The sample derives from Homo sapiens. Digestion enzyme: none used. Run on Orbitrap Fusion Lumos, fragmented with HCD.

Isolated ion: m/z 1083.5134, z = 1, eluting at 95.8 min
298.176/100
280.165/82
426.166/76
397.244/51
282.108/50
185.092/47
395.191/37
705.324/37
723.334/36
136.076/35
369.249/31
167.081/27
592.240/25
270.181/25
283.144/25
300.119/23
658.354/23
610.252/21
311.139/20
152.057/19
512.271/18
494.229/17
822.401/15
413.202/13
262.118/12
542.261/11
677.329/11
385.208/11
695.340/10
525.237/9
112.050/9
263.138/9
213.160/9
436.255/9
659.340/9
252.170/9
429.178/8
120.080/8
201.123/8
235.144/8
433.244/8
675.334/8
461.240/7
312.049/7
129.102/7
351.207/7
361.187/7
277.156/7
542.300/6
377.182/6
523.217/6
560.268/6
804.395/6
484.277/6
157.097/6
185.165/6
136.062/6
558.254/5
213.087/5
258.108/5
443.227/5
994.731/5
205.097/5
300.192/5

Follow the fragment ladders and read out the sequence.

Precursor neutral mass is 1082.506 Da (m/z 1083.5134, charge state 1+).

Take water plus a proton (19.018) as the start and read the y series from the C-terminus:
y1 205.097: +186.079 = W
y2 262.118: +57.021 = G
y3 361.187: +99.069 = V
y? 658.354: +297.167 = an unresolved gap
Final y -> MH+: 425.16 = an unresolved gap

b-ion ladder, read starting at the N-terminus, from a single proton (1.007):
b2 311.139: +310.132 = a gap, perhaps F + Y
b3 426.166: +115.027 = D
b4 523.217: +97.051 = P
b5 610.252: +87.035 = S
b6 723.334: +113.082 = L/I
b7 822.401: +99.067 = V
Beyond the last b ion, up to the whole peptide (MH+, less water): 243.10 = a gap, perhaps D + Q, or E + N, or G + W

That gives [310.132 Da]DPSLVGW; these steps do not settle the rest. Read L as L or I.

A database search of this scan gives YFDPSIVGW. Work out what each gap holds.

310.132: YF, 310.132 by calculation
Peptide mass: 1082.507 Da (calculated).

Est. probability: 0.99
Marked peaks: 120.080 -> immonium F, 136.076 -> immonium Y, 205.097 -> y1, 262.118 -> y2, 270.181 -> internal IVG, 280.165 -> internal PSI-H2O, 282.108 -> internal DPS-H2O, 283.144 -> a2, 298.176 -> internal PSI, 300.119 -> internal DPS, 300.192 -> internal SIV, 311.139 -> b2, 361.187 -> y3, 397.244 -> internal PSIV, 413.202 -> internal DPSI, 426.166 -> b3, 523.217 -> b4, 592.240 -> b5-H2O, 610.252 -> b5, 658.354 -> y6, 695.340 -> a6, 705.324 -> b6-H2O, 723.334 -> b6, 804.395 -> b7-H2O, 822.401 -> b7